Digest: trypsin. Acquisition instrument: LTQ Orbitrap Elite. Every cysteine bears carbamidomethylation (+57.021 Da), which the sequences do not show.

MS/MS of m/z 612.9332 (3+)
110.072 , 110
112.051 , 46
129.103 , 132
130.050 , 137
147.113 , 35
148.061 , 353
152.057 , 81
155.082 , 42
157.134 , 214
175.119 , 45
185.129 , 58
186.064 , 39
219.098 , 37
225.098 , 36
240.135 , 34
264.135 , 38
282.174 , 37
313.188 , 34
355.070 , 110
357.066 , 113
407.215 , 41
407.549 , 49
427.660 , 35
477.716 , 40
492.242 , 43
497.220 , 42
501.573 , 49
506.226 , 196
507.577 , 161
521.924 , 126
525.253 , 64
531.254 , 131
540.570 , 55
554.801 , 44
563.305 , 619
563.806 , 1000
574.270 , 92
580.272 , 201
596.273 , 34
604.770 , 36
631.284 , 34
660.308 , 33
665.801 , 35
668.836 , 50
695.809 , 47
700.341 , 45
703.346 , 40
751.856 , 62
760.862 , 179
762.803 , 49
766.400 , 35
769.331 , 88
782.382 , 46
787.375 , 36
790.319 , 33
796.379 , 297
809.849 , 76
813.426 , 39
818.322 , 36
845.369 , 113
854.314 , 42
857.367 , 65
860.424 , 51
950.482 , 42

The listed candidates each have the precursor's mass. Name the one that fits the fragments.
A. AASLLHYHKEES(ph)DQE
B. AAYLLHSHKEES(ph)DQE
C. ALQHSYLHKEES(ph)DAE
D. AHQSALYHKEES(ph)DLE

Option C: ALQHSYLHKEES(ph)DAE.

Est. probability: 0.99
Matched peaks: 148.061 = y1, 219.098 = y2, 762.803 = y12++, 185.129 = b2, 313.188 = b3, 700.341 = b6, 813.426 = b7, 407.215 = b7++, 950.482 = b8, 668.836 = b11++, 809.849 = b13++, 845.369 = b14++, 130.050 = y1-H2O, 818.322 = y13-NH3++, 703.346 = b12-H3PO4++, 760.862 = b13-H3PO4++, 796.379 = b14-H3PO4++, 157.134 = a2, 580.272 = parent-H3PO4+++, 110.072 = immonium H